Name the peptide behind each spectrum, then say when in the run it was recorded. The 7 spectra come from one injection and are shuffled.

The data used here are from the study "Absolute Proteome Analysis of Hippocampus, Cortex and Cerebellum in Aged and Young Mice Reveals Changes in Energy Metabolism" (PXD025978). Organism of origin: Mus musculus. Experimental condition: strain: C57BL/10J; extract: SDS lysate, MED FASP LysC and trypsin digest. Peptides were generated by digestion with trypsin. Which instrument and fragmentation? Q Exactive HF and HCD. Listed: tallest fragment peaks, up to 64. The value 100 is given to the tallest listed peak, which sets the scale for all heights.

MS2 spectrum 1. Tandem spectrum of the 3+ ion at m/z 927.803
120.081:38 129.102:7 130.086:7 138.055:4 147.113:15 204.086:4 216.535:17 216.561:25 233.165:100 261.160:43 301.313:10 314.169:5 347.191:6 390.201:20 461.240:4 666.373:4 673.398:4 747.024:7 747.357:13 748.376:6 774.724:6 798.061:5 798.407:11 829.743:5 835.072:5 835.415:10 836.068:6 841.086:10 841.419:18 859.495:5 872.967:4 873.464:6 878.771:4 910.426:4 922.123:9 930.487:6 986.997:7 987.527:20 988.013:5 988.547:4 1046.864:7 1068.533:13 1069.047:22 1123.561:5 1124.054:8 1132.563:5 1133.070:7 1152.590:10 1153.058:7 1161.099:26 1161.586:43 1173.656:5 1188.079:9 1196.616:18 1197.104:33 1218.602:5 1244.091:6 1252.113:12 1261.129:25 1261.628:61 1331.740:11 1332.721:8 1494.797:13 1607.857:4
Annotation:
147.11 y1
347.19 y3
673.40 y6
859.50 y8
1173.66 y11
1331.74 y13
666.37 y13^2
1494.80 y14
1607.86 y15
872.97 y16^2
987.00 y18^2
1068.53 y19^2
1132.56 y20^2
1161.10 y21^2
1196.62 y22^2
1261.13 y23^2
841.09 y23^3
261.16 b2
390.20 b3
461.24 b4
1133.07 b20^2
129.10 y1-18
130.09 y1-17
1123.56 y20-18^2
1152.59 y21-17^2
1188.08 y22-17^2
1252.11 y23-18^2
1124.05 b20-18^2
233.17 a2
922.12 parent-17^3
314.17 internal IEA
120.08 Imm-F
841.42 y23^3+i
873.46 y16^2+i
1261.63 y23^2+i
Putative IDs:
1. FIEAGQYNNHLYGTSVQSVRAVAEK (prob. 0.99)
RT (min): 65.8

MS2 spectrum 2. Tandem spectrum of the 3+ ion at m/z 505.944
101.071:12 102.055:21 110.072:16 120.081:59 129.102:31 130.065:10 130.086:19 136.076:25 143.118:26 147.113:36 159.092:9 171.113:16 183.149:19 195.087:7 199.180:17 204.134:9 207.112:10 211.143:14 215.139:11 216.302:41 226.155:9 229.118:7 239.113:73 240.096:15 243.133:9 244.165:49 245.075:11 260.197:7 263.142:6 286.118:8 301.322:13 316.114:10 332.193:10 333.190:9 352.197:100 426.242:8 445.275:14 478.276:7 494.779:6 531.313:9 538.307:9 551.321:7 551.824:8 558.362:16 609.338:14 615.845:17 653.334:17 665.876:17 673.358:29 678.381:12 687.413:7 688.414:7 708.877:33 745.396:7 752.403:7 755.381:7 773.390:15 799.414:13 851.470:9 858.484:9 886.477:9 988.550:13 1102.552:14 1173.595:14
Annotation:
147.11 y1
244.17 y2
988.55 y8
494.78 y8^2
551.32 y9^2
615.85 y10^2
673.36 y11^2
708.88 y12^2
171.11 b2
129.10 y1-18
130.09 y1-17
226.16 y2-18
143.12 a2
316.11 internal ADE
101.07 Imm-Q
102.06 Imm-E
120.08 Imm-F
551.82 y9^2+i
Putative IDs:
1. VADEIAFRLQEPK (prob. 0.99)
RT (min): 66.3

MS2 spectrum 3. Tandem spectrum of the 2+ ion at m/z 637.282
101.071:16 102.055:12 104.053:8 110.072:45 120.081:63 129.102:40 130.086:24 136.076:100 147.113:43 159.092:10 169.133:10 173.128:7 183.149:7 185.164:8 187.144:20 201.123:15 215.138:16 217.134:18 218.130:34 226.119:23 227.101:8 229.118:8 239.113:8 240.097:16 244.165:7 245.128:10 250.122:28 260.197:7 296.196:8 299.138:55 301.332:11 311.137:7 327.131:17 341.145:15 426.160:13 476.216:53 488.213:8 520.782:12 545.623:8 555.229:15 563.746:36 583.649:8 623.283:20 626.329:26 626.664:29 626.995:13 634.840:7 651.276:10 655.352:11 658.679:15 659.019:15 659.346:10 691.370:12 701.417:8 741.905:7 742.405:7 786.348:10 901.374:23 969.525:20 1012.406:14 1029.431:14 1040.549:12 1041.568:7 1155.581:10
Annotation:
147.11 y1
250.12 y2
476.22 y4
623.28 y5
786.35 y6
901.37 y7
1029.43 y8
563.75 y9^2
245.13 b2
488.21 b4
651.28 b5
129.10 y1-18
130.09 y1-17
1012.41 y8-17
555.23 y9-17^2
217.13 a2
226.12 internal PQ
227.10 internal PE
311.14 internal YF
341.15 internal PQD
101.07 Imm-Q
102.06 Imm-E
120.08 Imm-F
136.08 Imm-Y
Putative IDs:
1. FPQDYFPECK (prob. 0.99)
RT (min): 72.2

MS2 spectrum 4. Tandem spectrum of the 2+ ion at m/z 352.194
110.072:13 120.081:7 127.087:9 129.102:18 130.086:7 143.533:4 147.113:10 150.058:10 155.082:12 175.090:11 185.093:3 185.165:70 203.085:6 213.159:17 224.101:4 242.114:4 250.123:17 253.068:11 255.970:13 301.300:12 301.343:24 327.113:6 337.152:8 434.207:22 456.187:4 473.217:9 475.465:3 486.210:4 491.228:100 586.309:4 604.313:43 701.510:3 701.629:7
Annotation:
147.11 y1
250.12 y2
337.15 y3
434.21 y4
491.23 y5
604.31 y6
213.16 b2
129.10 y1-18
130.09 y1-17
473.22 y5-18
185.17 a2
127.09 internal GP-28
155.08 internal GP
185.09 internal PS
224.10 internal GPS-18
242.11 internal GPS
Putative IDs:
1. VLGPSCK (prob. 0.99)
RT (min): 23.3

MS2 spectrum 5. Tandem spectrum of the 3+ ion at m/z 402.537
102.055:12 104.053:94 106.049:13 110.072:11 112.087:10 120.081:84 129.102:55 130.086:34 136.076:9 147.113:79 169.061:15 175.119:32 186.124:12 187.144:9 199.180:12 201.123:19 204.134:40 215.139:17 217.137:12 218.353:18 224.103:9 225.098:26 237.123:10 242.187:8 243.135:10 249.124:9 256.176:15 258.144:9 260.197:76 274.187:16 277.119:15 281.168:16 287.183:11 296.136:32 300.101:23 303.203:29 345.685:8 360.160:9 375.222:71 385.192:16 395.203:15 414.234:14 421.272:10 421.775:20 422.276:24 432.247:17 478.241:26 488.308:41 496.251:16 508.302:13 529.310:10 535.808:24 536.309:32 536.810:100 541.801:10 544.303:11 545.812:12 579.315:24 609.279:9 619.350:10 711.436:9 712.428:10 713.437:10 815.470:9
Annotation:
147.11 y1
204.13 y2
303.20 y3
432.25 y4
579.32 y5
225.10 b2
296.14 b3
395.20 b4
496.25 b5
129.10 y1-18
130.09 y1-17
186.12 y2-18
414.23 y4-18
478.24 b5-18
609.28 b6-18
102.06 Imm-E
104.05 Imm-M
110.07 Imm-H
120.08 Imm-F
Putative IDs:
1. SHAVTMFEVGK (prob. 0.99)
RT (min): 48.6

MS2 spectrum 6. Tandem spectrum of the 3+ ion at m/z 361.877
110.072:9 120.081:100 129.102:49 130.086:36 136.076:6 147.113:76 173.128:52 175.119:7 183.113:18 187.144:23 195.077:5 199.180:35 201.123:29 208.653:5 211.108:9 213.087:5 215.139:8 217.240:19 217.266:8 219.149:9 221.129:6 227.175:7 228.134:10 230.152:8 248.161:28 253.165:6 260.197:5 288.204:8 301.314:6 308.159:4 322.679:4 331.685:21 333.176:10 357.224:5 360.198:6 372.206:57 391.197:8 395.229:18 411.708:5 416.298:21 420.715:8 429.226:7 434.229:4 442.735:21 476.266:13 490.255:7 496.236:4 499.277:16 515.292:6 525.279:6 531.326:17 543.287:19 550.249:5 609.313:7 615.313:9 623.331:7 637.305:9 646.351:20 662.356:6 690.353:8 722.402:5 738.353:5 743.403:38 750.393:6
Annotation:
147.11 y1
416.30 y3
208.65 y3^2
531.33 y4
646.35 y5
743.40 y6
372.21 y6^2
429.23 y7^2
227.18 b2
129.10 y1-18
130.09 y1-17
420.72 y7-17^2
199.18 a2
Putative IDs:
1. LLNPDDLRK (prob. 0.99)
Probably co-isolated: SLREGFFTK [z=3] - b2 201.12, y2 248.16, b3 357.22, y3 395.23, b5 543.29, b6 690.35
RT (min): 45.0

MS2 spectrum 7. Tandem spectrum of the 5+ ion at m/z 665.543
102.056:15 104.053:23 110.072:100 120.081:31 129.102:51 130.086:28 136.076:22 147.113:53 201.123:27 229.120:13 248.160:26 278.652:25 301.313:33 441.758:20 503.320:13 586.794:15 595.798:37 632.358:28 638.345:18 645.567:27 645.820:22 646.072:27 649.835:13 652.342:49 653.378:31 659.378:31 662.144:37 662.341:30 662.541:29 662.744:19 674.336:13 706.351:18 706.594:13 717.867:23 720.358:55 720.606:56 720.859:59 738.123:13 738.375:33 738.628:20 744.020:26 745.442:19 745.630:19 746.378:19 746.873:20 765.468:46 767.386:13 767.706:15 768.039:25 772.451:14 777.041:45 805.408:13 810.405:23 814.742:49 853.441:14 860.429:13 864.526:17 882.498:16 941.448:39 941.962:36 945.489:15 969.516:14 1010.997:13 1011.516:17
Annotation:
147.11 y1
248.16 y2
503.32 y5
632.36 y6
745.44 y7
882.50 y8
441.76 y8^2
653.38 y12^2
945.49 y17^2
1011.00 y18^2
674.34 y18^3
278.65 b4^2
595.80 b10^2
652.34 b11^2
717.87 b12^2
746.38 b13^2
810.41 b14^2
941.45 b16^2
744.02 b19^3
777.04 b20^3
814.74 b21^3
860.43 b22^3
129.10 y1-18
130.09 y1-17
586.79 b10-18^2
662.14 parent-17^5
201.12 internal LS
102.06 Imm-E
104.05 Imm-M
110.07 Imm-H
120.08 Imm-F
662.34 parent-17^5+i
662.54 parent-17^5+2i
662.74 parent-17^5+3i
746.87 b13^2+i
Putative IDs:
1. QRRDFLSEASIMGQFDHPNVIHLEGVVTK (prob. 0.99)
RT (min): 93.3